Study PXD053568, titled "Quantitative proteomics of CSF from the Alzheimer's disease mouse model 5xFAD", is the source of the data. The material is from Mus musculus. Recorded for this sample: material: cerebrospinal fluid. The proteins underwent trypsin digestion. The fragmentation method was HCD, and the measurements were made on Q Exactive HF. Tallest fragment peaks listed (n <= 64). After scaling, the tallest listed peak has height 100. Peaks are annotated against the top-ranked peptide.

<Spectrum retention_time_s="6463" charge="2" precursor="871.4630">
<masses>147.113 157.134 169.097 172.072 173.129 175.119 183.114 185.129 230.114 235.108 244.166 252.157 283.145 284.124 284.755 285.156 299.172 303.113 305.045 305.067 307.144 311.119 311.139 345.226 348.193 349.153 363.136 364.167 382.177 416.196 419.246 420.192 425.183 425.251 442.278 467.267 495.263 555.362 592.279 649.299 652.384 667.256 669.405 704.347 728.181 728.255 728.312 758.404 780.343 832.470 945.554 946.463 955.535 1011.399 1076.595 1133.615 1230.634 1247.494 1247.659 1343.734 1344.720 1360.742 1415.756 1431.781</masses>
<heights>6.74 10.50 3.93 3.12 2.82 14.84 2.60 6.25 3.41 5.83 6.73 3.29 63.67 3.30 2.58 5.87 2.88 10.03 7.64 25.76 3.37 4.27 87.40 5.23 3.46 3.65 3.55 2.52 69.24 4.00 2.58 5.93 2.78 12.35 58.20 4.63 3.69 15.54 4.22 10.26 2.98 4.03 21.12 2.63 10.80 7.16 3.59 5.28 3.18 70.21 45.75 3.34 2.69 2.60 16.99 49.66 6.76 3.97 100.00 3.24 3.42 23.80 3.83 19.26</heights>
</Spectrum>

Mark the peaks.
175.119: y1+ +R | 345.226: y3+ +GL | 442.278: y4+ +P | 555.362: y5+ +L | 669.405: y6+ +N | 832.470: y7+ +Y | 945.554: y8+ +I | 1076.595: y9+ +M | 1133.615: y10+ +G | 1247.659: y11+ +N | 1360.742: y12+ +I | 1431.781: y13+ +A | 311.139: b2+ +FY | 382.177: b3+ +A | 495.263: b4+ +I | 425.251: y4-NH3+ | 652.384: y6-NH3+ | 1230.634: y11-NH3+ | 364.167: b3-H2O+ | 592.279: b5-NH3+ | 649.299: b6-NH3+ | 780.343: b7-NH3+ | 283.145: a2+ | 467.267: a4+ | 157.134: AI-CO internal | 172.072: NG internal | 185.129: AI internal | 235.108: YA internal | 285.156: ING internal | 299.172: AIN internal | 303.113: NGM internal | 348.193: YAI internal | 416.196: INGM internal

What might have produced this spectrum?
FYAINGMIYNLPGLR
Reliability: high

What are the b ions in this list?
b2, b3 and b4.

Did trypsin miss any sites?
Zero.